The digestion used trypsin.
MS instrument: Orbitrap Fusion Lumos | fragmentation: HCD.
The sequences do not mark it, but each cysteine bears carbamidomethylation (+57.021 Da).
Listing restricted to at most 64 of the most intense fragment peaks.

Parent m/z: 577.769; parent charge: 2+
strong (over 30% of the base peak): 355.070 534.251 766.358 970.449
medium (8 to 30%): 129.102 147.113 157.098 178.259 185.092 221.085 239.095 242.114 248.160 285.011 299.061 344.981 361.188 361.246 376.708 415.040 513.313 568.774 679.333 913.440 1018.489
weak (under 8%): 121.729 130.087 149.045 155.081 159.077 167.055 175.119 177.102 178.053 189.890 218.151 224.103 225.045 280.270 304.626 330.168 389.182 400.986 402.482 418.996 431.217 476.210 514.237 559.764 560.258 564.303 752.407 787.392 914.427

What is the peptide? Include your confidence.
SPGFSDSTSAAK
Confidence: secure
Not ruled out: n/a

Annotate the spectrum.
y_1-H2O at 129.10, y_1-NH3 at 130.09, y_1 at 147.11, a_2 at 157.10, b_2 at 185.09, y_2 at 218.15, b_3-H2O at 224.10, b_3 at 242.11, a_4 at 361.19, b_4 at 389.18, b_5 at 476.21, y_11++ at 534.25, y_6 at 564.30, y_7 at 679.33, y_8 at 766.36, y_10 at 970.45

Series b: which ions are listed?
b2, b3, b4 and b5.

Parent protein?
Microtubule-associated protein 1B (Map1b, P14873), residues 1793 to 1804.

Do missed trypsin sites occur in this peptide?
There are none.

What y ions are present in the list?
y1, y2, y6, y7, y8, y10 and y11.